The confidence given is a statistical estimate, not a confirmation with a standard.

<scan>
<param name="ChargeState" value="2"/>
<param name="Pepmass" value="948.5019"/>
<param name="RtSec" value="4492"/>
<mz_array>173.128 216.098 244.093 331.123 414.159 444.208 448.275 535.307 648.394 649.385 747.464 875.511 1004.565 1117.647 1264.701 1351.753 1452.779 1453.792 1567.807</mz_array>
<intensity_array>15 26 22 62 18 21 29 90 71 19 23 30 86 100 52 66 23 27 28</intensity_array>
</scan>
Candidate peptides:
- ISQDTSFLEQVLSSTIK - 99%
Chemical formula: C83H138N20O30; Calculated monoisotopic mass: 1894.9888 Da; Share of listed intensity explained: 96%; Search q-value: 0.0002; Neutral mass: 1894.989 Da; Stretches of unproven order: I1-Q3, S14-K17
Labelled peaks: 173.128 a2 | 216.098 int SQ | 244.093 int QD | 331.123 int SQD | 444.208 b4 | 448.275 y4 | 535.307 y5 | 648.394 y6 | 747.464 y7 | 875.511 y8 | 1004.565 y9 | 1117.647 y10 | 1264.701 y11 | 1351.753 y12 | 1452.779 y13 | 1453.792 y13+i | 1567.807 y14

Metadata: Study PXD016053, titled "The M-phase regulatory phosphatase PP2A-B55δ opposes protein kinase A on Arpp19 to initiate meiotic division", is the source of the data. Sample source (organism): Xenopus laevis. The digestion used trypsin. Mass spectrometer: Q Exactive Plus.